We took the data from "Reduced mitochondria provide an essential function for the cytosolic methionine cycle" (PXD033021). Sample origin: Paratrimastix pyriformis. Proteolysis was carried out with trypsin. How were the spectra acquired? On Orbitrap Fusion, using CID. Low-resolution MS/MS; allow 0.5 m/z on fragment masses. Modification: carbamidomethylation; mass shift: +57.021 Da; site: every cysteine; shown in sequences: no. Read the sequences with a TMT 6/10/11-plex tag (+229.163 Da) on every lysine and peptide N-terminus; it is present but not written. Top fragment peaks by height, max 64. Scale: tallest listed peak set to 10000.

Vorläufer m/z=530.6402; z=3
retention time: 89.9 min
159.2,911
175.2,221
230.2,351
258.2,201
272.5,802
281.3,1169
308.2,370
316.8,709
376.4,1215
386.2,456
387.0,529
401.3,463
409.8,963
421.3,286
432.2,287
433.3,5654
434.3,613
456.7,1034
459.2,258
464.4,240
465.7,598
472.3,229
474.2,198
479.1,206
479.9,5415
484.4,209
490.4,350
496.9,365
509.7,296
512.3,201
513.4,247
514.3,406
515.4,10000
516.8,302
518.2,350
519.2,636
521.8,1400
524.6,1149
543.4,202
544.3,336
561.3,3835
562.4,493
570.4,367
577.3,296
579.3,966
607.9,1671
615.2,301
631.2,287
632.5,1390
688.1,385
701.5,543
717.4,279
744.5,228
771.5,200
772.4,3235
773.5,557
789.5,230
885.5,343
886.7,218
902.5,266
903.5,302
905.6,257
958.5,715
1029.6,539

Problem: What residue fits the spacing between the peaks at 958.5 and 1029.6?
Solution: Observed 71.1, residue mass 71.0, matched to alanine (A).

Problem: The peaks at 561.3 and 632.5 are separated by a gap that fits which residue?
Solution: Gap: 71.2 | Match: alanine (A) | Residue mass: 71.0

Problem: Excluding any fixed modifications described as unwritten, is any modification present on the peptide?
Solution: None.

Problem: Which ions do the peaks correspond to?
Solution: immonium W = 159.2, y_3++ = 281.3, y_1+ = 376.4, y_5++ = 409.8, y_2+ = 433.3, y_2+ iso1 = 434.3, b_7++ = 479.9, b_8++ = 515.4, y_3-H2O+ = 543.4, y_3+ = 561.3, y_3+ iso1 = 562.4, b_9++ = 579.3, b_10++ = 607.9, y_4+ = 632.5, b_5+ = 701.5, b_6+ = 772.4, b_6+ iso1 = 773.5, b_7+ = 958.5, b_8+ = 1029.6

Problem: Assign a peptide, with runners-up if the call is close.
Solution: VEATAAWAQGK (firm)